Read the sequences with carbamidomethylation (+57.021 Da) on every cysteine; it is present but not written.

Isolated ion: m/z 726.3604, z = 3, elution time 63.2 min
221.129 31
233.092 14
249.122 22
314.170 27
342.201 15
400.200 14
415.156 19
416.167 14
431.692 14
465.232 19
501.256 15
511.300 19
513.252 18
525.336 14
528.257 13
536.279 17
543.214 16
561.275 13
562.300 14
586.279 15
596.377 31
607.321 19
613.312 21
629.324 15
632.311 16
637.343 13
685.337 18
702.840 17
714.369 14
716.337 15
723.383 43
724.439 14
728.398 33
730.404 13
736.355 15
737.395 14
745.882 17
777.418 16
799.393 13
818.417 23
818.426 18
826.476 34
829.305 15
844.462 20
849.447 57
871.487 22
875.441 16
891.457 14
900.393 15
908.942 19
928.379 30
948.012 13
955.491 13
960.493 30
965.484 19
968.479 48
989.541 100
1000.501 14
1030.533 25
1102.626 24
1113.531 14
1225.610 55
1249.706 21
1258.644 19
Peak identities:
511.300 → y4+
543.214 → b5+
826.476 → y7+
829.305 → b8+
875.441 → y15++
928.379 → b9+
968.479 → y16++
989.541 → y8+
1102.626 → y9+
1249.706 → y10+
Ranking:
- [+26.0157]-SGAWDDNGVFIYTTLNHIK (prob. 0.80)
Neutral mass: 2176.059 Da

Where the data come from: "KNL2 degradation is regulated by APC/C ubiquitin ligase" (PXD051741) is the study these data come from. The sample was taken from Arabidopsis thaliana. The proteins were cleaved with trypsin. Instrument for these spectra: maXis.